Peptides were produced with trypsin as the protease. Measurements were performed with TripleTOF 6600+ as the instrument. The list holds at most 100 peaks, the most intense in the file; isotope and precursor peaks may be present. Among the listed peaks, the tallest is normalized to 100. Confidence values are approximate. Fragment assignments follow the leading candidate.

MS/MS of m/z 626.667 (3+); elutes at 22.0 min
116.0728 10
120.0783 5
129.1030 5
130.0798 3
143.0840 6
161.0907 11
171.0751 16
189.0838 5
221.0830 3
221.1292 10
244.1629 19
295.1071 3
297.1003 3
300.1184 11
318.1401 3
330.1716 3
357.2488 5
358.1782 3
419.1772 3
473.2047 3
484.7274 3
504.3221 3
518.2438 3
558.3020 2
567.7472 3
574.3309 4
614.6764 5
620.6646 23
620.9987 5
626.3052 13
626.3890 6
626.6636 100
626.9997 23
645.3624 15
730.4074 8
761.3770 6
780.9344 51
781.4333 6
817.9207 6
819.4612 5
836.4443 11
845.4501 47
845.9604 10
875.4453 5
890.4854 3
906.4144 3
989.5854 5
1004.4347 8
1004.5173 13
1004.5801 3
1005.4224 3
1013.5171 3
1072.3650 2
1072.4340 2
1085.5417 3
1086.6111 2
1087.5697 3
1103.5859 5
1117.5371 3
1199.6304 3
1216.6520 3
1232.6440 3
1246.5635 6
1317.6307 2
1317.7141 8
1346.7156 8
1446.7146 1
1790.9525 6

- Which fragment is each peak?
  244.1629 (y2), 357.2488 (y3), 504.3221 (y4), 989.5854 (y8), 1346.7156 (y11), 730.4074 (y12²⁺), 780.9344 (y13²⁺), 845.4501 (y14²⁺), 1790.9525 (y15), 189.0838 (b2), 419.1772 (b4), 1004.4347 (b9), 1117.5371 (b10), 1246.5635 (b11), 761.3770 (b13²⁺), 817.9207 (b14²⁺), 129.1030 (y1-H2O), 836.4443 (y14-H2O²⁺), 171.0751 (b2-H2O), 300.1184 (b3-H2O), 161.0907 (a2), 620.6646 (precursor-H2O³⁺), 626.6636 (precursor³⁺), 120.0783 (imm F), 620.9987 (precursor-H2O³⁺+i), 626.9997 (precursor³⁺+i), 781.4333 (y13²⁺+i)

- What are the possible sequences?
  STETIDNKDIEKFIPK
Certainty: high

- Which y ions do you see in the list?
  y2, y3, y4, y8, y11, y12, y13, y14 and y15.

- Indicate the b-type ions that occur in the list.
  b2, b4, b9, b10, b11, b13 and b14.